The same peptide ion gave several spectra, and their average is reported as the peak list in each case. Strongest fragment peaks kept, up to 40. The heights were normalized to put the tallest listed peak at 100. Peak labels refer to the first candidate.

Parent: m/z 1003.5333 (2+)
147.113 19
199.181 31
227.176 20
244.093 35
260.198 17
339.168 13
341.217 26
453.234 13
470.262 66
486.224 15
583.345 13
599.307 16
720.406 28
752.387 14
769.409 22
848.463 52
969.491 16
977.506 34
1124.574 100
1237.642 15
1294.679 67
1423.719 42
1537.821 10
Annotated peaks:
147.113 y1 +K
260.198 y2 +I
720.406 y6
848.463 y8 +GA
977.506 y9 +E
1124.574 y10 +F
1294.679 y12 +GI
1423.719 y13 +E
227.176 b2 +II
341.217 b3 +N
470.262 b4 +E
583.345 b5 +L
769.409 b7 +EG
453.234 b4-17
752.387 b7-17
199.181 a2
244.093 int NE
486.224 int NELE
Interpretation: IINELEGIFEGAGW(kyn)NVIK, 99%
Mods: oxidation to kynurenine on W14
Monoisotopic mass: 2005.0520 Da
Matched intensity: 90%
Cleavages seen: 12 of 17

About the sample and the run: The sample was prepared from Escherichia coli. Peptides were fragmented with HCD.